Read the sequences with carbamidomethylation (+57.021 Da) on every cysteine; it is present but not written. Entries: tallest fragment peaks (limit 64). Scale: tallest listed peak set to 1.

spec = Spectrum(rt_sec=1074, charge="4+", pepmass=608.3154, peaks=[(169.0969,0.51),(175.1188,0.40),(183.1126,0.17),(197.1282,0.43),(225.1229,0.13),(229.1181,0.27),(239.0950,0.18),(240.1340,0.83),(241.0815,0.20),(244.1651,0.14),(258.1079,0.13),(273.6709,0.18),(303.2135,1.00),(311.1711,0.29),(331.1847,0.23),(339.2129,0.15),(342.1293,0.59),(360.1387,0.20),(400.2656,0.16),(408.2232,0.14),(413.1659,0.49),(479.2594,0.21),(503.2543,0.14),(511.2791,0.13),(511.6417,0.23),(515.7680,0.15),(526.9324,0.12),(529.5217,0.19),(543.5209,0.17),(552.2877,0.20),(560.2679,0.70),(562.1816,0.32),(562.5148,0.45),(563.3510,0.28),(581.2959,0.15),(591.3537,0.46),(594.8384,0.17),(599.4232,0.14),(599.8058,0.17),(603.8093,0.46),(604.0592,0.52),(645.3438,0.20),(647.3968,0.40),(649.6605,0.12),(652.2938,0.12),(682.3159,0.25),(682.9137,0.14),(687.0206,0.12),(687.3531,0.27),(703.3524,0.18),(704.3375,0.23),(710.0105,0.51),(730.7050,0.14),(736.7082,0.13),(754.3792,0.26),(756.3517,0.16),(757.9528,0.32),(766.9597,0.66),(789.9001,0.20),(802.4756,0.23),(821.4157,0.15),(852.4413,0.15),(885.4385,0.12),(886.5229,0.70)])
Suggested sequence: (pyro)-QIEQEKLASMKKQDEDKDKR
ID confidence: strong
Modifications: cyclisation to pyroglutamate on the N-terminus; Share of listed intensity explained: 29%; Protein: Serine/arginine repetitive matrix protein 1 (SRRM1, Q8IYB3); Protein positions: 135-154; Residues the ladder does not order: Q1-I2, E3-L7, S9-M10, K12-E15, K17-D18
Explained peaks:
y1: 175.1188
a2: 197.1282
b2: 225.1229
y4^2: 273.6709
y2: 303.2135
y5^2: 331.1847
y12^3: 503.2543
y13^3: 526.9324
y9^2: 581.2959
prec-H2O^4: 603.8093
prec-NH3^4: 604.0592
y10^2: 645.3438
b18^3: 710.0105
y12^2: 754.3792
y13^2: 789.9001
b7: 852.4413
b15^2: 885.4385

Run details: Material from Homo sapiens was analysed. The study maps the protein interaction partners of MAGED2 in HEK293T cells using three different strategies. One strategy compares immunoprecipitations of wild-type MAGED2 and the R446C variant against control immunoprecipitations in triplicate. Recorded for this sample: strain: HEK293T; material: cells. Enzymatic digestion was performed using trypsin. The fragmentation method was HCD.